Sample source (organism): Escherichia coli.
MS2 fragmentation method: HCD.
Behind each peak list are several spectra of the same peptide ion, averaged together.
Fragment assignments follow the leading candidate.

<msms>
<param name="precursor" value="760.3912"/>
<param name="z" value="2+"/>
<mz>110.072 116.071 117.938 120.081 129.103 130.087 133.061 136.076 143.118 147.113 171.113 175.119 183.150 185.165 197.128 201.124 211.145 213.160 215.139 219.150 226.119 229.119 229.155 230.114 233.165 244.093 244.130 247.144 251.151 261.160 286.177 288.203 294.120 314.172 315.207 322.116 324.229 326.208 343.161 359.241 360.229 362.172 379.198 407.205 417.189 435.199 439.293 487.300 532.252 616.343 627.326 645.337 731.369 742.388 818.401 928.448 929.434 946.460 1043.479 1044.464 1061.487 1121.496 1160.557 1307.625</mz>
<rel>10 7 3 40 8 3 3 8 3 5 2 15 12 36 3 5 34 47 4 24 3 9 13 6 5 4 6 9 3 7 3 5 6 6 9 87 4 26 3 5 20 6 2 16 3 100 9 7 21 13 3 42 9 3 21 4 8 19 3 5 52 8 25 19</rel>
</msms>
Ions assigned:
175.12 y1
288.20 y2
359.24 y3
487.30 y4
616.34 y5
731.37 y6
818.40 y7
946.46 y8
1061.49 y9
1160.56 y10
1307.63 y11
213.16 b2
360.23 b3
928.45 y8-18
929.43 y8-17
1043.48 y9-18
1044.46 y9-17
185.17 a2
343.16 VDQ internal
362.17 FVD internal
120.08 imm. F
Likeliest peptide: VLFVDQSDEQALR
How sure: 0.99
Chemical formula: C66H106N18O23
Theoretical neutral mass: 1518.7678 Da
Intensity explained: 40%
Order not shown by the fragments: V1-L2